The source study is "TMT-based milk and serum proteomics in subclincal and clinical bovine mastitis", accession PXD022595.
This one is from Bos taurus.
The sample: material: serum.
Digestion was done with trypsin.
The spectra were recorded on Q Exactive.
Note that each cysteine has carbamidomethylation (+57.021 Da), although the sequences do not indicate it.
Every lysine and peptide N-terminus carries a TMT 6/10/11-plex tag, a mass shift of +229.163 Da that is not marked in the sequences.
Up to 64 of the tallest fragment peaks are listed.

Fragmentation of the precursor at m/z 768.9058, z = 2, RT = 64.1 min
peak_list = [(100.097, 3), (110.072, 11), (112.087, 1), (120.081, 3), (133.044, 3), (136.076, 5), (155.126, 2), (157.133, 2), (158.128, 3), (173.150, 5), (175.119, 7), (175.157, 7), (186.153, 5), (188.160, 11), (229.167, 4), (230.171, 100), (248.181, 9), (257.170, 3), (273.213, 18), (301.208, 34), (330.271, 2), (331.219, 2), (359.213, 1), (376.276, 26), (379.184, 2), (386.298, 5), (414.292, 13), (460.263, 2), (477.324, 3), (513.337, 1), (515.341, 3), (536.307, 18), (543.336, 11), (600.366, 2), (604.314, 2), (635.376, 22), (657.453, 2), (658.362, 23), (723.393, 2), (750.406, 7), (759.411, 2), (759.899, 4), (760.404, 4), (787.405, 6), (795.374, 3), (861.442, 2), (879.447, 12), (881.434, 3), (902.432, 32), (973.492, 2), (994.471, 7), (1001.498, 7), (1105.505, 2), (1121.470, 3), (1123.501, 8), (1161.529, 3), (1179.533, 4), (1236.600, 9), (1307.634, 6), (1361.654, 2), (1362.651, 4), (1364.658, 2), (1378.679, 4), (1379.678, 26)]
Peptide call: ALEDEDVCK - 99%
Elemental formula: C59[13C]8H111N13[15N]2O23S; Calculated mass: 1535.7907 Da; Bond coverage: 8 of 8; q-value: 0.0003; Protein: Selenoprotein P (SELENOP, P49907); Protein positions: 179-187; Species: Bos taurus; Measured neutral mass: 1535.797 Da; Residues the ladder does not order: none
Matched peaks: 133.044 (Imm-C(cam)), 230.171 (whole tag), 273.213 (a1), 301.208 (b1), 376.276 (y1), 386.298 (a2), 414.292 (b2), 515.341 (a3), 536.307 (y2), 543.336 (b3), 635.376 (y3), 658.362 (b4), 750.406 (y4), 759.411 (a5), 759.899 (precursor-H2O++), 760.404 (precursor-H2O++ iso1), 787.405 (b5), 861.442 (y5-H2O), 879.447 (y5), 902.432 (b6), 994.471 (y6), 1001.498 (b7), 1105.505 (y7-H2O), 1161.529 (b8), 1236.600 (y8)